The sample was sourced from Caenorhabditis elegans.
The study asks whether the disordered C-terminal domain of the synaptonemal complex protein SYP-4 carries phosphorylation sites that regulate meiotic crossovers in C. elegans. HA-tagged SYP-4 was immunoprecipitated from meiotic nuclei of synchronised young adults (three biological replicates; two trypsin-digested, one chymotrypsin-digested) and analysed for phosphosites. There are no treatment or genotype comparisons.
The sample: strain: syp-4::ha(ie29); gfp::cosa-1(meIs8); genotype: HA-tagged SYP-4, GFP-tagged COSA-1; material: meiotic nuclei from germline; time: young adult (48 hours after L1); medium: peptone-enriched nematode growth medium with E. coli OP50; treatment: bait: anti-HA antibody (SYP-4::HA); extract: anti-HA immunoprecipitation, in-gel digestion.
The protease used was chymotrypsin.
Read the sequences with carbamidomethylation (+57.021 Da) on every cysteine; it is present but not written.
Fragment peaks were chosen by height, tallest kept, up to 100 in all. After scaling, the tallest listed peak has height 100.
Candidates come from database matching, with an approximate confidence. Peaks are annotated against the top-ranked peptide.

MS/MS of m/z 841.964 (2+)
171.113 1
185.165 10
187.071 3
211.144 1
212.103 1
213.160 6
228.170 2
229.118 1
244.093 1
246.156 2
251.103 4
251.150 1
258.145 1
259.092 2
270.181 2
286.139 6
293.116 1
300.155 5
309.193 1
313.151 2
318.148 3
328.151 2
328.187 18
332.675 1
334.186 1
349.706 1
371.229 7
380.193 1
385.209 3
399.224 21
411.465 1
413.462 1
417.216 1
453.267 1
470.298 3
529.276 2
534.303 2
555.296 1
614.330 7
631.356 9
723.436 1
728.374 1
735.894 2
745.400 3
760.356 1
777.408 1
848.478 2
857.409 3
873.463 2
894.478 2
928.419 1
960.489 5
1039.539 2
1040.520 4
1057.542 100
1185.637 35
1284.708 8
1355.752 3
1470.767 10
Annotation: 171.113 internal AV | 185.165 a2 | 187.071 internal DA | 212.103 internal NP | 213.160 b2 | 228.170 internal VK | 229.118 internal ID | 286.139 internal DAV | 300.155 internal IDA | 313.151 internal PSQ | 328.187 b3 | 371.229 a4 | 399.224 b4 | 529.276 y9^2+ | 534.303 y4 | 614.330 y5-NH3 | 631.356 y5 | 723.436 b7 | 728.374 y6-NH3 | 735.894 y13^2+ | 745.400 y6 | 873.463 y7 | 960.489 y8 | 1039.539 y9-H2O | 1040.520 y9-NH3 | 1057.542 y9 | 1185.637 y10 | 1284.708 y11 | 1355.752 y12 | 1470.767 y13
Top hit: VIDAVKPSQNPPRVY
Chance of being right: 99%
PTMs: none | Molecular formula: C76H123N21O22 | Calculated mass: 1681.9152 Da | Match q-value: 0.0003 | Protein: Putative thiosulfate sulfurtransferase mpst-1 (mpst-1, O17730) | Location: 290-304 | Taxon: Caenorhabditis elegans | Order not shown by the fragments: V1-I2, P12-Y15